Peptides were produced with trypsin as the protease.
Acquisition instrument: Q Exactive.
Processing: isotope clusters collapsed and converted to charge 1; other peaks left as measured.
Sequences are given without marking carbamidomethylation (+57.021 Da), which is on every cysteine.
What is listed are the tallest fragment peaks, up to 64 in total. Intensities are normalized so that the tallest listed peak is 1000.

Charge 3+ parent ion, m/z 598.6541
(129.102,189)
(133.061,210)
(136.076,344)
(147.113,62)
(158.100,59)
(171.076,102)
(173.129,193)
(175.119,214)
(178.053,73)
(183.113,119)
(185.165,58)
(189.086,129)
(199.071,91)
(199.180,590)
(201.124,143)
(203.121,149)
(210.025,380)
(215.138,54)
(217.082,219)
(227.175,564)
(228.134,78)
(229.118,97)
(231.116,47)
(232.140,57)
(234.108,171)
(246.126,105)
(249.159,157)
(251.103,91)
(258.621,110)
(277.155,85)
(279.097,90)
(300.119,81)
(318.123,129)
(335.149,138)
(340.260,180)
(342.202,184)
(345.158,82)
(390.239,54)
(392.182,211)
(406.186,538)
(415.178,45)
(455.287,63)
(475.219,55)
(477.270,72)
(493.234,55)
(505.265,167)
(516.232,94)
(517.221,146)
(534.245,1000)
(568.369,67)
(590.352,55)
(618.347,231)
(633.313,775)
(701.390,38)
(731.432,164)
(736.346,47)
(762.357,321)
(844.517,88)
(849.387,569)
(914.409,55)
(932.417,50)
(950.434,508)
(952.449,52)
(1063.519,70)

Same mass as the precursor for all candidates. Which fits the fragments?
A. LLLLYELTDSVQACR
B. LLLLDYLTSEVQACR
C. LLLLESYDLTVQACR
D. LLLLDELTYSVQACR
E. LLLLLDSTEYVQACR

B.

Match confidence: 0.99
What each peak is:
136.076  imm(Y)
171.076  TS-H2O internal
175.119  y1
189.086  TS internal
199.071  SE-H2O internal
199.180  a2
201.124  LD-CO internal
215.138  LT internal
217.082  SE internal
227.175  b2
228.134  VQ internal
229.118  LD internal
249.159  YL-CO internal
251.103  DY-CO internal
277.155  YL internal
279.097  DY internal
318.123  y2-NH3
335.149  y2
340.260  b3
342.202  LLD internal
392.182  LDY internal
406.186  y3
455.287  LLLD internal
505.265  LLDY internal
516.232  y4-H2O
517.221  y4-NH3
534.245  y4
568.369  b5
633.313  y5
731.432  b6
762.357  y6
844.517  b7
849.387  y7
932.417  y8-H2O
950.434  y8
1063.519  y9